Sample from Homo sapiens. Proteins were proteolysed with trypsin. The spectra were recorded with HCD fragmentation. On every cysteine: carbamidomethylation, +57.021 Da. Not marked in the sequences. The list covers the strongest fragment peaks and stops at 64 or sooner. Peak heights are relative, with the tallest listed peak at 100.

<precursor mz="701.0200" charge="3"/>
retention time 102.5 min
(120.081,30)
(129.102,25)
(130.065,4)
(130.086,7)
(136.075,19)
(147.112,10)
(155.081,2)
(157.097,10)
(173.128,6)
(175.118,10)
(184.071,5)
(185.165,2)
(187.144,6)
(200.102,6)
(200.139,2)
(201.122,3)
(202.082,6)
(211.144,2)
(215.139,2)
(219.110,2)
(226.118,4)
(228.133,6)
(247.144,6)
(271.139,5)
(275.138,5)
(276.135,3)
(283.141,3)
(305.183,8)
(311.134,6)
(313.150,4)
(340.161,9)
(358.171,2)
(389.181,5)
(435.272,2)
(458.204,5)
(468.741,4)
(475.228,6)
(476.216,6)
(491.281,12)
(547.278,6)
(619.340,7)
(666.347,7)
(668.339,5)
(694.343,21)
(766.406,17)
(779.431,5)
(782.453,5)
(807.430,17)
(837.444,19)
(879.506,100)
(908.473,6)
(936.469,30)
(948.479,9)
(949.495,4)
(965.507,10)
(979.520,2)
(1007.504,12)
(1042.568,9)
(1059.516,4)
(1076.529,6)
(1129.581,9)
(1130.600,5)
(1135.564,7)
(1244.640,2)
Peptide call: RWFGFLEAQQAFQSVGTK as its M+1 isotope
Reliability: tentative, 45%
Not ruled out: RWFGFLEAQQ[Deamidated]AFQSVGTK (doubtful, 25%); RWFGFLEAQ[Deamidated]QAFQSVGTK (doubtful, 20%)
Source protein: Bifunctional glutamate/proline--tRNA ligase (EPRS1, P07814); Protein's organism: Homo sapiens; Neutral mass: 2100.038 Da (M+1 peak)
Peaks accounted for, taking the likeliest candidate: 120.081 -> immonium F, 129.102 -> y1-H2O, 130.086 -> y1-NH3, 147.112 -> y1, 305.183 -> y3, 468.741 -> b7(2+), 475.228 -> QQAF internal, 491.281 -> y5, 547.278 -> b4, 619.340 -> y6, 666.347 -> a5, 694.343 -> b5, 766.406 -> y7, 779.431 -> a6, 807.430 -> b6, 837.444 -> y8, 908.473 -> a7, 936.469 -> b7, 948.479 -> y9-NH3, 965.507 -> y9, 1007.504 -> b8, 1076.529 -> y10-NH3, 1135.564 -> b9